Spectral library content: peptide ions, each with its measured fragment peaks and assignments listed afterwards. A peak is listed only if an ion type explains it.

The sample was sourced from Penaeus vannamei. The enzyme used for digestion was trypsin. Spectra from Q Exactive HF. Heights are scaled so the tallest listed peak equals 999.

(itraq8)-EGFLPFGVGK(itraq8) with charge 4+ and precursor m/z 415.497
<peaks>
129.102=40 = int(GV-CO)
157.097=72 = int(GV)
226.160=65 = y1²⁺
254.669=51 = y2²⁺
304.203=31 = y3²⁺
305.207=128 = whole tag
434.248=203 = b1
451.314=387 = y1
473.262=24 = b2-H2O
491.270=679 = b2
508.333=999 = y2
607.400=112 = y3
610.343=368 = a3
620.328=26 = b3-H2O
638.338=783 = b3
</peaks>
Match probability: 0.98